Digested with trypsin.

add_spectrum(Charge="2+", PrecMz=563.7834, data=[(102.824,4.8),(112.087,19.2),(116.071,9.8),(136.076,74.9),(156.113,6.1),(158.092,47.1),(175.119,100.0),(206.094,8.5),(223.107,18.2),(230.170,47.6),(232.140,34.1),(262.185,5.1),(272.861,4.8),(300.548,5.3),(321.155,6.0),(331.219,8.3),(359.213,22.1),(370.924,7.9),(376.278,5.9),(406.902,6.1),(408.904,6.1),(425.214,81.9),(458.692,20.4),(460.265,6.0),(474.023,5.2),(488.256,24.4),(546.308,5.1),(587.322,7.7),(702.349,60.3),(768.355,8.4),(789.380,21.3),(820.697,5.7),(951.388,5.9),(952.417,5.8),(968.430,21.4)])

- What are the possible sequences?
  (+229.16)-EEVDSYR
Conf.: confident

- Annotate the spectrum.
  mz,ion
112.087,Imm-R-NH3
136.076,Imm-Y
158.092,y(1)-NH3
175.119,y(1)
230.170,intact tag
321.155,y(2)-NH3
331.219,a(1)
359.213,b(1)
425.214,y(3)
460.265,a(2)
488.256,b(2)
587.322,b(3)
702.349,b(4)
768.355,y(6)
789.380,b(5)

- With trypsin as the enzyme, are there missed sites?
  No site was missed.